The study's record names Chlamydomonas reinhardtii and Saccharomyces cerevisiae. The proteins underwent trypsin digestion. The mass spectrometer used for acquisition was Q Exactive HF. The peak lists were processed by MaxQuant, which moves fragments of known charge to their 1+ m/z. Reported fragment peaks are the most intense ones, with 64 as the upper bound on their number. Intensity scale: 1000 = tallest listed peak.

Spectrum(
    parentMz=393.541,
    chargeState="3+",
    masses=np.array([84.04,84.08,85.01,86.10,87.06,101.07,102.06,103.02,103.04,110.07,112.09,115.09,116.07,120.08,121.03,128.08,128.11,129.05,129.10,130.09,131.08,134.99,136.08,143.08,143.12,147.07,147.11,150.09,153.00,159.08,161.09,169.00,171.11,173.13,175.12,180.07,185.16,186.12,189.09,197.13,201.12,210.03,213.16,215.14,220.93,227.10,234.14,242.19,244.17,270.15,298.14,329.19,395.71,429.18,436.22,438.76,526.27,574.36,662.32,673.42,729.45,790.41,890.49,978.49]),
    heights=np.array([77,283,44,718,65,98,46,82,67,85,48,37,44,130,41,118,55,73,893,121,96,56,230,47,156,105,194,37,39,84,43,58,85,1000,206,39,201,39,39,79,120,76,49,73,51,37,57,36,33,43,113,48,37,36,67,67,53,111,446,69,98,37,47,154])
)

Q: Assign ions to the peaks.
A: 147.11 is y1, 234.14 is y2, 436.22 is y4, 662.32 is y6, 790.41 is y7, 395.71 is y7 2+, 978.49 is y9, 201.12 is b2, 129.10 is y1-H2O, 130.09 is y1-NH3, 173.13 is a2, 298.14 is internal-PEA, 429.18 is internal-PEAM, 84.04 is imm E-H2O, 84.08 is imm K-NH3, 86.10 is imm L/I, 102.06 is imm E

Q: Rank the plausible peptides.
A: SISTKPEAMSK
Probability: 99%

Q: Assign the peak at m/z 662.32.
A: The peak at m/z 662.32 comes from y6, that is, the last 6 residues (PEAMSK), charge 1+.

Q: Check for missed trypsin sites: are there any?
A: There are none.